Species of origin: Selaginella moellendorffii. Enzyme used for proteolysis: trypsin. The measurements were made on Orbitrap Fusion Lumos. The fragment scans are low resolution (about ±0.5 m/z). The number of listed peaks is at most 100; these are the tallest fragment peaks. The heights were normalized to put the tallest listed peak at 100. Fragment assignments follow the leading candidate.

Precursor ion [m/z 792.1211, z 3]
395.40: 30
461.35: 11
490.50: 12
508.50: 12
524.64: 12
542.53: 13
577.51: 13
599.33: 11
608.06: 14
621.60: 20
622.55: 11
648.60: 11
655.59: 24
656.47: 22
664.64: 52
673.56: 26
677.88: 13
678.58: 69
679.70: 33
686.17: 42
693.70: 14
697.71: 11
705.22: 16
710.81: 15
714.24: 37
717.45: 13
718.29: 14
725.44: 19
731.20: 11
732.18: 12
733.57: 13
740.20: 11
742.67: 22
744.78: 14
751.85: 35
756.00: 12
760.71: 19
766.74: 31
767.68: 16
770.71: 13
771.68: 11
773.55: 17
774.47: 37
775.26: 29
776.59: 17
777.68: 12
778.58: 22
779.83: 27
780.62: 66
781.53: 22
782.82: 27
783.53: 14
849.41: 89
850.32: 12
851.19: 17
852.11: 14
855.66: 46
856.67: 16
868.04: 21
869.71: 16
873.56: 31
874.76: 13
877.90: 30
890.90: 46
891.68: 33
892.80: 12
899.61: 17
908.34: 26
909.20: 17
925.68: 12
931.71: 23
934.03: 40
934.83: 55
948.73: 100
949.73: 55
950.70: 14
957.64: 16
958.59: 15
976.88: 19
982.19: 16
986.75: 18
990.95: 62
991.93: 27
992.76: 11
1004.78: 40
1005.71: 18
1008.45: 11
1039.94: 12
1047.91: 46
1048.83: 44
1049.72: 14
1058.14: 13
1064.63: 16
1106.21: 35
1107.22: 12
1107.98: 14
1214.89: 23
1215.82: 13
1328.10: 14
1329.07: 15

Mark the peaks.
395.40,y3 +FTK
508.50,y4 +I
621.60,y5 +L
678.58,y6 +G
777.68,y7 +V
891.68,y8 +N
948.73,y9 +G
1047.91,y10 +V
524.64,y10^2+
686.17,y13^2+ +PLL
751.85,y14^2+ +M
908.34,y17^2+ +LSL
957.64,y18^2+ +V
1008.45,y19^2+ +T
461.35,b5
673.56,b7 +VL
873.56,b9 +SL
1004.78,b10 +M
1214.89,b12 +PL
608.06,b12^2+
664.64,b13^2+ +L
714.24,b14^2+ +V
849.41,b17^2+ +GNV
877.90,b18^2+ +G
934.03,b19^2+ +L
990.95,b20^2+ +I
931.71,y9-NH3
742.67,b15^2+ or y14-H2O^2+
622.55,y5 iso1
679.70,y6 iso1
892.80,y8 iso1
949.73,y9 iso1
1005.71,b10 iso1
1215.82,b12 iso1

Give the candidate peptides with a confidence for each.
SGNTTVLSLMPLLVGNVGLIFTK, confident

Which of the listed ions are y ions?
y3, y4, y5, y6, y7, y8, y9, y10, y13, y14, y17, y18 and y19.

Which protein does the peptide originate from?
60S acidic ribosomal protein P0 (SELMODRAFT_149765, D8RTH0), residues 73 to 95.

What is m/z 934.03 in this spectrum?
m/z 934.03 = b19^2+; the first 19 residues (SGNTTVLSLMPLLVGNVGL), charge 2+.

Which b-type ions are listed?
b5, b7, b9, b10, b12, b13, b14, b17, b18, b19 and b20.